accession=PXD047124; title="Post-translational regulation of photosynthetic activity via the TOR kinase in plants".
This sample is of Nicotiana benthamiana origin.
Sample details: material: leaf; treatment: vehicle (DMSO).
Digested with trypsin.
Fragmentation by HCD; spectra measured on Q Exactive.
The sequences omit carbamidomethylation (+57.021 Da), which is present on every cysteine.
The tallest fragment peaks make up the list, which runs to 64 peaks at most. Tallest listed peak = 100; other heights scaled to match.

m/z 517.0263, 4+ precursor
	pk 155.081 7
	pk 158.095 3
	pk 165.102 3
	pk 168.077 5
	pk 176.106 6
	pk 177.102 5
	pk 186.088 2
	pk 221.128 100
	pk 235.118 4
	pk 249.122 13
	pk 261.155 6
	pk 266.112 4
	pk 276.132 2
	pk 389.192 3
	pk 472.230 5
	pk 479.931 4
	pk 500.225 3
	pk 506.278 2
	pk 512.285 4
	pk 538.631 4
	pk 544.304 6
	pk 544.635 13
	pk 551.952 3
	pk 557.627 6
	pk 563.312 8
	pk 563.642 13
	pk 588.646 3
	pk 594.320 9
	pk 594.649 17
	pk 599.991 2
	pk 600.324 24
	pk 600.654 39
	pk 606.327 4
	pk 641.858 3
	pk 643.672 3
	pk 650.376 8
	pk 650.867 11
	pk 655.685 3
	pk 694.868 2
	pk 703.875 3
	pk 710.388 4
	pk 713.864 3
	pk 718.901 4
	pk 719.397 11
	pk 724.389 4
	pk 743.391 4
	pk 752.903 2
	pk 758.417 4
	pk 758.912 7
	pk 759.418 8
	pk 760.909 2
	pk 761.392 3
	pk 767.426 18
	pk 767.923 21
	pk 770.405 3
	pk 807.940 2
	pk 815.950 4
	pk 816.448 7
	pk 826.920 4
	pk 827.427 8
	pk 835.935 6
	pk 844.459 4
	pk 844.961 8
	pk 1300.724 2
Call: TFQGPPHGIQ(deam)VERDKLNK 70%
Identified fragments:
mz,ion
155.08,internal-GP
186.09,internal-QG
221.13,a2
235.12,internal-PH
249.12,b2
261.16,y2
276.13,internal-FQ
389.19,internal-GPPH
479.93,y12^3+
512.29,y13^3+
544.64,y14^3+
563.64,y15^3+
606.33,y16^3+
641.86,y11-H2O^2+
650.87,y11^2+
710.39,y12-H2O^2+
719.40,y12^2+
758.91,y13-H2O^2+
759.42,y13-NH3^2+
767.92,y13^2+
807.94,y14-NH3^2+
816.45,y14^2+
844.96,y15^2+
1300.72,y11